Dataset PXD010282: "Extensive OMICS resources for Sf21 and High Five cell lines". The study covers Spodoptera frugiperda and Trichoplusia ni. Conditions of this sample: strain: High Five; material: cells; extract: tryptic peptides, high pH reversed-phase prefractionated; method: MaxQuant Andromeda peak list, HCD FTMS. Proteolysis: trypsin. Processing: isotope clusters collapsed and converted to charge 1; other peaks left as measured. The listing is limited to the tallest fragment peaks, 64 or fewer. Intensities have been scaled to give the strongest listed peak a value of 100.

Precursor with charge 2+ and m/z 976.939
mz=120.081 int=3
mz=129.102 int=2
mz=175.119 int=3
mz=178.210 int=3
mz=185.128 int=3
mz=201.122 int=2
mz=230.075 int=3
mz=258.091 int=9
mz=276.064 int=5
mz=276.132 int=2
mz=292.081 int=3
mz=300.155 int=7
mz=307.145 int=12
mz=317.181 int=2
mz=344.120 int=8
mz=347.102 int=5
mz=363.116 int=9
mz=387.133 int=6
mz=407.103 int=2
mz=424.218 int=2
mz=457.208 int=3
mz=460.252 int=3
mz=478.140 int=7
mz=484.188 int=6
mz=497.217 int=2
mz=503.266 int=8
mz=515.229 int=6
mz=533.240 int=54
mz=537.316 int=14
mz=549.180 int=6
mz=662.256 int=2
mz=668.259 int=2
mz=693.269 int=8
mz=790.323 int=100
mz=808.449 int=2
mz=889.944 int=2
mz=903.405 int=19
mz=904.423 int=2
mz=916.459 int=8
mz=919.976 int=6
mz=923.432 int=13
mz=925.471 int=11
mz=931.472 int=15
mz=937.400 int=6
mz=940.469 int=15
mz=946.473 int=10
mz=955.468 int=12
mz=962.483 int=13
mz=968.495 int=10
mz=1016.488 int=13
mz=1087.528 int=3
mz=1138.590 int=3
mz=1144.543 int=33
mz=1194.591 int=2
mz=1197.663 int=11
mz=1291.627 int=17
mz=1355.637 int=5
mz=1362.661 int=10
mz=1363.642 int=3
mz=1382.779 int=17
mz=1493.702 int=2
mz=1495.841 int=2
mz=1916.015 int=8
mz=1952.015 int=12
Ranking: {"LADC(cam)MAFGALLPC(cam)PEC(cam)K": "99%"}
Modified residues: carbamidomethylation on C4, carbamidomethylation on C13 and carbamidomethylation on C16
Calculated monoisotopic mass: 1951.8664 Da
Backbone bonds with an ion: 13 of 16
From protein: Poly [ADP-ribose] polymerase (LOC113495048, A0A7E5VMM1)
Position in protein: 285-301
Order taken from the database: L1-A2, P14-E15, C16-K17
Assigned peaks:
mz=120.081 int=3 = Imm-F
mz=129.102 int=2 = y1-H2O
mz=175.119 int=3 = unknown
mz=178.210 int=3 = unknown
mz=185.128 int=3 = b2
mz=201.122 int=2 = unknown
mz=230.075 int=3 = unknown
mz=258.091 int=9 = internal PC(cam)
mz=276.064 int=5 = internal DC(cam)
mz=276.132 int=2 = internal AFG
mz=292.081 int=3 = internal C(cam)M
mz=300.155 int=7 = b3
mz=307.145 int=12 = y2
mz=317.181 int=2 = unknown
mz=344.120 int=8 = unknown
mz=347.102 int=5 = internal ADC(cam)
mz=363.116 int=9 = internal C(cam)MA
mz=387.133 int=6 = internal C(cam)PE
mz=407.103 int=2 = internal DC(cam)M
mz=424.218 int=2 = unknown
mz=457.208 int=3 = unknown
mz=460.252 int=3 = unknown
mz=478.140 int=7 = internal ADC(cam)M
mz=484.188 int=6 = internal PC(cam)PE
mz=497.217 int=2 = unknown
mz=503.266 int=8 = unknown
mz=515.229 int=6 = y4-H2O
mz=533.240 int=54 = y4
mz=537.316 int=14 = unknown
mz=549.180 int=6 = unknown
mz=662.256 int=2 = b6
mz=668.259 int=2 = unknown
mz=693.269 int=8 = y5
mz=790.323 int=100 = y6
mz=808.449 int=2 = unknown
mz=889.944 int=2 = unknown
mz=903.405 int=19 = y7
mz=904.423 int=2 = unknown
mz=916.459 int=8 = unknown
mz=919.976 int=6 = unknown
mz=923.432 int=13 = unknown
mz=925.471 int=11 = unknown
mz=931.472 int=15 = unknown
mz=937.400 int=6 = b9
mz=940.469 int=15 = unknown
mz=946.473 int=10 = unknown
mz=955.468 int=12 = unknown
mz=962.483 int=13 = unknown
mz=968.495 int=10 = unknown
mz=1016.488 int=13 = y8
mz=1087.528 int=3 = y9
mz=1138.590 int=3 = unknown
mz=1144.543 int=33 = y10
mz=1194.591 int=2 = unknown
mz=1197.663 int=11 = unknown
mz=1291.627 int=17 = y11
mz=1355.637 int=5 = unknown
mz=1362.661 int=10 = y12
mz=1363.642 int=3 = unknown
mz=1382.779 int=17 = unknown
mz=1493.702 int=2 = y13
mz=1495.841 int=2 = unknown
mz=1916.015 int=8 = unknown
mz=1952.015 int=12 = unknown